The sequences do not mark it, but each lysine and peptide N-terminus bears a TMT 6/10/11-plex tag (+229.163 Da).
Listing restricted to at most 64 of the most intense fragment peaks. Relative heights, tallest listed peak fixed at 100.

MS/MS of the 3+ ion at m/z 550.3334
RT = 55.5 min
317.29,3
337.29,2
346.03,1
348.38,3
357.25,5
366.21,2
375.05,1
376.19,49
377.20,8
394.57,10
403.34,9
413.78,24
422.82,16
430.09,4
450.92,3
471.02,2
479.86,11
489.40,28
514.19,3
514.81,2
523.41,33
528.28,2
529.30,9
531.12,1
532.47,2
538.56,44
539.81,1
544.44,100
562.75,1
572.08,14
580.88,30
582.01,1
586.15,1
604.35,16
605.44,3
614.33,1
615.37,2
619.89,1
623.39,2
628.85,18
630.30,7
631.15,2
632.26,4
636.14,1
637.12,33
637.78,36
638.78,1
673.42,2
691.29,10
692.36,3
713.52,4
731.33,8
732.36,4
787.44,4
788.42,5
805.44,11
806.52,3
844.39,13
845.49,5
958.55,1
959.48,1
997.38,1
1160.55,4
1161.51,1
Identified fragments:
376.19,y1
489.40,y2
604.35,y3
691.29,y4
805.44,y5
403.34,y5(2+)
430.09,b2
529.30,b3
630.30,b4
731.33,b5
366.21,b5(2+)
844.39,b6
422.82,b6(2+)
479.86,b7(2+)
523.41,b8(2+)
1160.55,b9
580.88,b9(2+)
637.78,b10(2+)
787.44,y5-H2O
788.42,y5-NH3
357.25,b5-H2O(2+)
413.78,b6-H2O(2+)
514.19,b8-H2O(2+)
394.57,y5-NH3(2+) or y5-H2O(2+)
628.85,b10-H2O(2+) or b10-NH3(2+)
544.44,precursor-H2O(3+)
377.20,y1 13C
605.44,y3 13C
631.15,b4 13C
692.36,y4 13C
732.36,b5 13C
806.52,y5 13C
845.49,b6 13C
1161.51,b9 13C
Candidate sequences:
- SLVTTLNSDLK (prob. 99%)
Mods: only the fixed ones; Elemental formula: C67[13C]8H131N15[15N]2O23; Matched intensity: 78%; Source protein: Apolipoprotein B-100 (APOB, P04114); Residues: 1792-1802; Precursor neutral mass: 1647.978 Da; Specificity: one end was not made by the enzyme

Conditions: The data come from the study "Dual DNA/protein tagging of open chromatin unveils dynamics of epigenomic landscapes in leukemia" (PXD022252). Sample from Homo sapiens. The sample: material: nuclear lysate; extract: streptavidin enrichment of biotin-tagged chromatin proteins. Digestion: trypsin. Instrument = LTQ Orbitrap; fragmentation = CID. MS2 resolution: low (0.5 m/z tolerance).